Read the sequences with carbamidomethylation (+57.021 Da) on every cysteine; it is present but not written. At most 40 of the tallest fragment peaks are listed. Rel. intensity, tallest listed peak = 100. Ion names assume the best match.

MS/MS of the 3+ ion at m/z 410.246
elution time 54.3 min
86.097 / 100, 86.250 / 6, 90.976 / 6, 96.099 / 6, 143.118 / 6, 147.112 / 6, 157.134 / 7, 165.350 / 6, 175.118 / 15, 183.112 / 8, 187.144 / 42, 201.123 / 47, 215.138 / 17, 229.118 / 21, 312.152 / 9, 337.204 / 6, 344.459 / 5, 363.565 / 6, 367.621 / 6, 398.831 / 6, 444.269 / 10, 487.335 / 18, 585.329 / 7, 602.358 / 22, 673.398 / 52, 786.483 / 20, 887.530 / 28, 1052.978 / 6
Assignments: {"175.12": "y1 +R", "487.34": "y4 +ALK", "602.36": "y5 +D", "673.40": "y6 +A", "337.20": "y6++", "786.48": "y7 +I", "887.53": "y8 +T", "444.27": "y8++", "229.12": "b2 +ID", "585.33": "y5-NH3", "201.12": "a2", "187.14": "int(IT-CO)", "215.14": "int(IT)", "86.10": "L/I immonium"}
Likeliest peptide: IDITIADALKR
Confidence in the match: 0.99
Also possible: -
Elemental formula: C54H97N15O17 | Calculated mass: 1227.7187 Da | Intensity explained: 82% | Bonds covered: 7 of 10 | Protein: Probable threonine--tRNA ligase, cytoplasmic (ASPBRDRAFT_171794, A0A1L9USN9) | Location: 522-532 | Protein's organism: Aspergillus brasiliensis | Observed mass: 1227.716 Da

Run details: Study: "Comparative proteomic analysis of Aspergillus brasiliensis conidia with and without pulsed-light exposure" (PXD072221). Species: Aspergillus brasiliensis CBS 101740. Recorded for this sample: strain: CBS 101740; material: conidia; treatment: pulsed light; dose: 1.24 J/cm2. The proteins were cleaved with trypsin. Mass spectrometer: Q Exactive HF.